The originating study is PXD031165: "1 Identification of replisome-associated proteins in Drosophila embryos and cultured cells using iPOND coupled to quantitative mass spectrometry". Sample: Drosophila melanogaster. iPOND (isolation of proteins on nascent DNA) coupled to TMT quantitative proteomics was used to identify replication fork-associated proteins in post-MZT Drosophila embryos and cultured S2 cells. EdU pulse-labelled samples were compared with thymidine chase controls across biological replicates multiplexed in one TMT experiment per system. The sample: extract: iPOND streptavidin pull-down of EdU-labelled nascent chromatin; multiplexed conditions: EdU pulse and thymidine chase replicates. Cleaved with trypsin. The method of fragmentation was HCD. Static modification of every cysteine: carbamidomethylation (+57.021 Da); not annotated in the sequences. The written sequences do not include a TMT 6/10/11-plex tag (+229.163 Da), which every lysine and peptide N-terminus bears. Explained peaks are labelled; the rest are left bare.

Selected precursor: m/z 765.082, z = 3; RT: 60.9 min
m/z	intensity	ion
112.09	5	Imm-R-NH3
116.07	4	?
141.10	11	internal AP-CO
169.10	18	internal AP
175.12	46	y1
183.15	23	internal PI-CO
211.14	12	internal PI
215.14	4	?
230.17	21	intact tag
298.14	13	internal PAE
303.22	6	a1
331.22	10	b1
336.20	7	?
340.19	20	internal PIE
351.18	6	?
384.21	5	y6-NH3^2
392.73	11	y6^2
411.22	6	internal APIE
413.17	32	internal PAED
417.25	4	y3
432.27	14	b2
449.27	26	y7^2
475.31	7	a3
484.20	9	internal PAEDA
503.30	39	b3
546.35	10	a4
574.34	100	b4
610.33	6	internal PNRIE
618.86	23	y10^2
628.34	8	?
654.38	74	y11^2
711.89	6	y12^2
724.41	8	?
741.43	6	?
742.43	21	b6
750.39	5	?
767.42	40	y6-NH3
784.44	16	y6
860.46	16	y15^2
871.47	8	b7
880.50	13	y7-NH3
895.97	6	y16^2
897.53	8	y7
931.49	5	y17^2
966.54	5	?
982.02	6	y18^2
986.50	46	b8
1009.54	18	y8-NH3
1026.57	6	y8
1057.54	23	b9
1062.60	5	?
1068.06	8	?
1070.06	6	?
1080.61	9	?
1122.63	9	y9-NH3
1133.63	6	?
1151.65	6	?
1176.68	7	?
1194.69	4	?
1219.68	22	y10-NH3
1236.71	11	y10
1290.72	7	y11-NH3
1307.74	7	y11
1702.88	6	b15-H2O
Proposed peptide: TTAAPAEDAPIEIPNRIER, very high, 99%
PTMs: only the fixed ones | Elemental formula: C96[13C]4H166N27[15N]O33 | Calculated mass: 2292.2277 Da | Share of listed intensity explained: 89%